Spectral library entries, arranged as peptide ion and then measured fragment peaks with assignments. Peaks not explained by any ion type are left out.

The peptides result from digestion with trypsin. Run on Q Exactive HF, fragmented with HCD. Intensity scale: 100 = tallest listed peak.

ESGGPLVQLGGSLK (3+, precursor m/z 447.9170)
101.072 | 38 immonium Q
102.056 | 9 a1
129.103 | 100 y1-H2O
130.087 | 22 y1-NH3
147.113 | 38 y1
199.072 | 10 b2-H2O
202.083 | 8 internal SGG
212.103 | 9 internal GGP
228.135 | 8 internal LGG
260.197 | 14 y2
313.115 | 14 b4-H2O
315.166 | 7 internal LGGS
342.706 | 10 y7-H2O++
404.252 | 8 y4
410.167 | 16 b5-H2O
461.273 | 55 y5
523.252 | 21 b6-H2O
541.263 | 14 b6
574.358 | 34 y6
685.390 | 25 y7-NH3
702.416 | 13 y7
Assignment confidence: 99%

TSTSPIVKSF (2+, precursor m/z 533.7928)
74.061 | 84 a1
84.082 | 28 immonium K-NH3
86.097 | 60 immonium L/I
120.081 | 28 immonium F
157.097 | 8 internal SP-CO
161.093 | 100 a2
166.087 | 27 y1
171.077 | 74 b2-H2O
183.150 | 41 internal PI-CO
185.093 | 14 internal SP
189.088 | 84 b2
211.145 | 59 internal PI
216.134 | 11 internal KS
228.171 | 58 internal VK
253.119 | 18 y2
272.125 | 38 b3-H2O
298.177 | 28 internal SPI
310.213 | 40 internal PIV
315.203 | 8 internal VKS
345.714 | 77 y6++
359.158 | 17 b4-H2O
363.202 | 8 y3-H2O
381.214 | 71 y3
397.246 | 18 internal SPIV
399.227 | 9 b8-NH3++
430.750 | 9 y8-H2O++
438.309 | 23 internal PIVK
480.283 | 40 y4
525.340 | 17 internal PIVKS
593.366 | 9 y5
690.420 | 53 y6
777.454 | 10 y7
878.494 | 8 y8
Assignment confidence: 99%